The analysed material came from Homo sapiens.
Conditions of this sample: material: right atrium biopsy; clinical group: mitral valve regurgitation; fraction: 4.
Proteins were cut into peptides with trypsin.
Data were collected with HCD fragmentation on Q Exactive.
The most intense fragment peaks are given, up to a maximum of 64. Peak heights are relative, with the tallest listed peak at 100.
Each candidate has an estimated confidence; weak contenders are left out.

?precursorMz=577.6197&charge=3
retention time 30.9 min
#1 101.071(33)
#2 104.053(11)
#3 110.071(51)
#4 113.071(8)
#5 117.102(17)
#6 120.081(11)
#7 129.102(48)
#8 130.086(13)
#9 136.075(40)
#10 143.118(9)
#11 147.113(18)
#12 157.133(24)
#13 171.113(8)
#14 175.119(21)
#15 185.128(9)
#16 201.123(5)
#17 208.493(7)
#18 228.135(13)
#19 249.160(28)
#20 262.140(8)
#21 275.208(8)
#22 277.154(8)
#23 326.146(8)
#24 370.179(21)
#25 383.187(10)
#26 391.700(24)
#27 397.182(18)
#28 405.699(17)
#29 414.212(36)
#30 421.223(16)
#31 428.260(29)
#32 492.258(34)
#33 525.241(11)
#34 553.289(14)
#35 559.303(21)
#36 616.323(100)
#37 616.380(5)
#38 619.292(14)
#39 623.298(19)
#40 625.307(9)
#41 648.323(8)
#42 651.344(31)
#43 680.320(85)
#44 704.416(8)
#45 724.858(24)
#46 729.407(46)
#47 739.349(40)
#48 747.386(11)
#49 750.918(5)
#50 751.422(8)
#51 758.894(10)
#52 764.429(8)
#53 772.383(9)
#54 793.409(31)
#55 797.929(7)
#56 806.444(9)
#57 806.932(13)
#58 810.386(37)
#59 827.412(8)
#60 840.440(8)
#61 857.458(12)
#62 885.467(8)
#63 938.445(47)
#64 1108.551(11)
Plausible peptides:
1. LYHPNNAQLGMAVM[Oxidation]R (confidence 0.99)
Precursor mass error: -1.1 ppm
Intensity explained: 67%
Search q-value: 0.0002
Organism: Homo sapiens
Measured neutral mass: 1729.837 Da
Matched peaks: 175.12 (y1), 421.22 (y3), 492.26 (y4), 623.30 (y5), 680.32 (y6), 793.41 (y7), 277.15 (b2), 414.21 (b3), 625.31 (b5), 739.35 (b6), 370.18 (b6 2+), 810.39 (b7), 405.70 (b7 2+), 938.45 (b8), 1108.55 (b10), 428.26 (y4-CH4SO), 559.30 (y5-CH4SO), 616.32 (y6-CH4SO), 729.41 (y7-CH4SO), 857.46 (y8-CH4SO), 397.18 (b7-NH3 2+), 249.16 (a2), 143.12 (internal LG-CO), 171.11 (internal LG), 326.15 (internal PNN), 525.24 (internal PNNAQ), 101.07 (imm(Q)), 104.05 (imm(M)), 110.07 (imm(H)), 136.08 (imm(Y))